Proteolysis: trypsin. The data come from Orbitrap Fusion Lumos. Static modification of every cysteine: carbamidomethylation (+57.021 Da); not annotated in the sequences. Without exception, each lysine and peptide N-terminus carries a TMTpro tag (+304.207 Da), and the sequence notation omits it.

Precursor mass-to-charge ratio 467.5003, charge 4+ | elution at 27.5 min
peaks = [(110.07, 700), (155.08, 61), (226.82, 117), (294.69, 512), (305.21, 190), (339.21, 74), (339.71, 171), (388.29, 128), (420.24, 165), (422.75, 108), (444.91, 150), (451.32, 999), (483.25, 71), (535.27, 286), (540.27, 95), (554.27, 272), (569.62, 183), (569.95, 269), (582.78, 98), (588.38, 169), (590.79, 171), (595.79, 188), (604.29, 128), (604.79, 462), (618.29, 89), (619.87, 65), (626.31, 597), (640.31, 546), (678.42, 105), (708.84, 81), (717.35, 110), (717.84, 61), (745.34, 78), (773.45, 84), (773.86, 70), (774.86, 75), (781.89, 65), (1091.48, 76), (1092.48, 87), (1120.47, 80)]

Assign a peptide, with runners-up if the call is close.
DDASREETAHK
Estimated probability: 99%

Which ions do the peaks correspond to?
- immonium H, 110.07
- y2 2+, 294.69
- tag ion, 305.21
- b1, 420.24
- y9 3+, 444.91
- y1, 451.32
- y10 3+, 483.25
- b2, 535.27
- b7 2+, 554.27
- y2, 588.38
- b8-H2O 2+, 595.79
- b8 2+, 604.79
- b9 2+, 640.31
- b10 2+, 708.84

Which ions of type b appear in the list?
b1, b2, b7, b8, b9 and b10.